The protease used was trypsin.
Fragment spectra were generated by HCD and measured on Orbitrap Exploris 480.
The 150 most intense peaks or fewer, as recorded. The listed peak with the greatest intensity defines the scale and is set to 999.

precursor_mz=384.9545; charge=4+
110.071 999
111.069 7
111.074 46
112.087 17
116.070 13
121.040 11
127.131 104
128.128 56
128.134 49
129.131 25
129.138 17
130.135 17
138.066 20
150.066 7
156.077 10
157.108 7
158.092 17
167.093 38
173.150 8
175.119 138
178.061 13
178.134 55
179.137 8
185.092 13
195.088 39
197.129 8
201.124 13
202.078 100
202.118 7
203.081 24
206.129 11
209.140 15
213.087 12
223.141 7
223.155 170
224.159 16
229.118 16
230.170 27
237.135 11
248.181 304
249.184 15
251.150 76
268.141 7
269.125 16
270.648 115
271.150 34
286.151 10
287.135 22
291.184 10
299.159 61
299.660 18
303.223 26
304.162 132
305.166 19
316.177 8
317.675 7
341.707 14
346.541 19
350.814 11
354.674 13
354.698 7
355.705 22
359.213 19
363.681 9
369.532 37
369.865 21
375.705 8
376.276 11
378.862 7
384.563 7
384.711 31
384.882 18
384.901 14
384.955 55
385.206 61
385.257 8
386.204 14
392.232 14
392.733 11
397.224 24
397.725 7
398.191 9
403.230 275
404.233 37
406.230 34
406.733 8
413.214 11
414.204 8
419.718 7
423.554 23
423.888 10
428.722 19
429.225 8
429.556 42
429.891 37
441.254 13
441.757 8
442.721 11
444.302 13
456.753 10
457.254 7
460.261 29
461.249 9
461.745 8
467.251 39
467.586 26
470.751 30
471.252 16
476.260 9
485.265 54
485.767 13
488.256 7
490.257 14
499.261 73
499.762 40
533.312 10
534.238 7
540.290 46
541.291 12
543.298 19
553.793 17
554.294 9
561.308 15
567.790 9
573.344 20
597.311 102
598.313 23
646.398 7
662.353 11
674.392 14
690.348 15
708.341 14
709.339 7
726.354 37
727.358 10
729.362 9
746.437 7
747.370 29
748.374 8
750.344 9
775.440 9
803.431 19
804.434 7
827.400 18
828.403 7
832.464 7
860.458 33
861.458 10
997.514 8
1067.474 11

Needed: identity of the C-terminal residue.
R (arginine).

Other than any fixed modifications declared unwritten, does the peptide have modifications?
Yes, report a TMT 6/10/11-plex tag on the N-terminus.

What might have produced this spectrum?
  (+229.16)-HITETEGHVER	almost certain, 99%

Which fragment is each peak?
110.07	imm. H
111.07	imm. H 13C
112.09	imm. R-NH3
127.13	tag reporter
128.13	tag reporter
128.13	tag reporter
129.13	tag reporter
129.14	tag reporter
130.14	tag reporter
157.11	y1-H2O
158.09	y1-NH3
167.09	GH-CO internal
175.12	y1
195.09	GH internal
201.12	VE-CO internal
202.12	y3++
209.14	HV-CO internal
229.12	VE internal
230.17	intact tag
237.14	HV internal
270.65	y4++
271.15	y4++ 13C
286.15	y2-H2O
287.14	y2-NH3
291.18	b3++
299.16	y5++
299.66	y5++ 13C
304.16	y2
305.17	y2 13C
354.67	y6-H2O++
355.71	b4++
363.68	y6++
378.86	b8+++
384.96	p++++
385.21	p++++ 13C
397.22	b5-H2O++
397.73	b5-H2O++ 13C
403.23	y3
404.23	y3 13C
406.23	b5++
406.73	b5++ 13C
414.20	y7++
461.75	b6-H2O++
470.75	b6++
471.25	b6++ 13C
490.26	b7-H2O++
499.26	b7++
499.76	b7++ 13C
540.29	y4
541.29	y4 13C
567.79	b8++
597.31	y5
598.31	y5 13C
708.34	y6-H2O
709.34	y6-H2O 13C
726.35	y6
727.36	y6 13C
827.40	y7
828.40	y7 13C
997.51	b7

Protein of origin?
Ferritin-like domain-containing protein (EU348_22210, A0A411DTP0, Chryseobacterium indologenes), residues 75 to 85 (not unique: other genes encoding it, 2).

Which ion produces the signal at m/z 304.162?
The peak at m/z 304.162 is the ion y2, which here means the last 2 residues (ER), charge 1+.

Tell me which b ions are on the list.
b3, b4, b5, b6, b7 and b8.